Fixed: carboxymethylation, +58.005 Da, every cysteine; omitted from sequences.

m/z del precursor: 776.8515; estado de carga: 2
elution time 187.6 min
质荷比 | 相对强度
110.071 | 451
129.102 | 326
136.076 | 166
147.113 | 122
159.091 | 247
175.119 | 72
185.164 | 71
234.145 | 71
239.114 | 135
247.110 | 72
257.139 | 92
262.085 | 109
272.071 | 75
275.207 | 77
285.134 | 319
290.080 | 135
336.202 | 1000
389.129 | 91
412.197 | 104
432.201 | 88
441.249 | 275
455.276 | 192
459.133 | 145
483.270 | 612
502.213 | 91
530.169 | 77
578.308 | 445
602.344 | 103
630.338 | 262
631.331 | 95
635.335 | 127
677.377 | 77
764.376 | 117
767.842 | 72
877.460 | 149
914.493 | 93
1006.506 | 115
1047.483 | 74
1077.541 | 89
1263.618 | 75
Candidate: QCWAELESTTQAK
Estimated probability: 99%
Theoretical neutral mass: 1551.6875 Da
Backbone bonds with an ion: 7 of 12
Order not shown by the fragments: Q1-C2, S8-A12
Ions assigned: y1-H2O at 129.10, y1 at 147.11, imm. W at 159.09, a2 at 262.09, b2-H2O at 272.07, b2 at 290.08, b3-NH3 at 459.13, b4-NH3 at 530.17, y6 at 635.34, y7 at 764.38, parent-H2O²⁺ at 767.84, y8 at 877.46, y9 at 1006.51, y10 at 1077.54, y11 at 1263.62

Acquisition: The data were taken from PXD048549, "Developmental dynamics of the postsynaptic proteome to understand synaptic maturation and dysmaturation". Organisms in this study: Callithrix jacchus and Mus musculus. The study tracks how the protein composition of the postsynaptic density changes during brain development in mice (2 to 12 weeks) and common marmosets (0 to 24 months) using label-free proteomics of purified postsynaptic density fractions. This dataset holds a single marmoset brain run, so it supports no within-dataset comparison. Recorded for this sample: health: normal; time: adult; extract: postsynaptic density fraction. The protease used was trypsin. The instrument in this experiment was Q Exactive HF-X; ions were fragmented by HCD.